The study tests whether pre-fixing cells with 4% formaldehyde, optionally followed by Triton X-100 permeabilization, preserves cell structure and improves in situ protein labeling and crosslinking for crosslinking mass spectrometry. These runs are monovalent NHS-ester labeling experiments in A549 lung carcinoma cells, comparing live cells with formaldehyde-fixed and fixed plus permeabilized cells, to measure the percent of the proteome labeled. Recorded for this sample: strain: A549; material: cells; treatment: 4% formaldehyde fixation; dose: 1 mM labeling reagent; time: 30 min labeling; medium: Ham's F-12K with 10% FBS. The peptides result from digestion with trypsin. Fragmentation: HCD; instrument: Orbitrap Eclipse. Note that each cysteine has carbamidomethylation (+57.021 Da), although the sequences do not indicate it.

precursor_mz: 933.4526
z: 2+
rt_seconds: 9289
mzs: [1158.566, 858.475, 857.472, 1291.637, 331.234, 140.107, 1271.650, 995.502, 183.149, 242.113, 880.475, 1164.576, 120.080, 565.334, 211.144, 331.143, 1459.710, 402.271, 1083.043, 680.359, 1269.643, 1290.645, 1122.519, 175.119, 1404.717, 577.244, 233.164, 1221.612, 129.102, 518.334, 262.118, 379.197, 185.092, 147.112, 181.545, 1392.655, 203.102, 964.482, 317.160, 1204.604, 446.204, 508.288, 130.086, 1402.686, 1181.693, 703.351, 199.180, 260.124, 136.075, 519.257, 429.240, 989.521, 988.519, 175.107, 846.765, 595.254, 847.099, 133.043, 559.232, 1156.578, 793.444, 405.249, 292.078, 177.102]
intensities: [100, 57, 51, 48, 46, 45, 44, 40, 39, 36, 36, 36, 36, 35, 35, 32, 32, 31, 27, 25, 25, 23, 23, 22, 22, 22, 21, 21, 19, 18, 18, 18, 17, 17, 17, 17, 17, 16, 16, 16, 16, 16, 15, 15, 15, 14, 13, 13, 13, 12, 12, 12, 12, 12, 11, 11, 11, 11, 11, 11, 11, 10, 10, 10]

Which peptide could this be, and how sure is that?
TTGFGMIYDSLDYAK(+56.03)K - 90%

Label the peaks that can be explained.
[(120.08, "F immonium"), (129.10, "y1-H2O"), (130.09, "y1-NH3"), (136.08, "Y immonium"), (147.11, "y1"), (175.11, "a2"), (185.09, "b2-H2O"), (203.10, "b2"), (242.11, "b3-H2O"), (260.12, "b3"), (262.12, "GFG internal"), (331.23, "y2"), (402.27, "y3"), (446.20, "b5-H2O"), (565.33, "y4"), (577.24, "b6-H2O"), (595.25, "b6"), (680.36, "y5"), (793.44, "y6"), (880.48, "y7"), (995.50, "y8"), (1158.57, "y9"), (1271.65, "y10"), (1402.69, "y11"), (1459.71, "y12")]

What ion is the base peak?
Assignment for m/z 1158.566: y9, i.e. the last 9 residues (YDSLDYAKK), charge 1+.

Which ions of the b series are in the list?
b2, b3 and b6.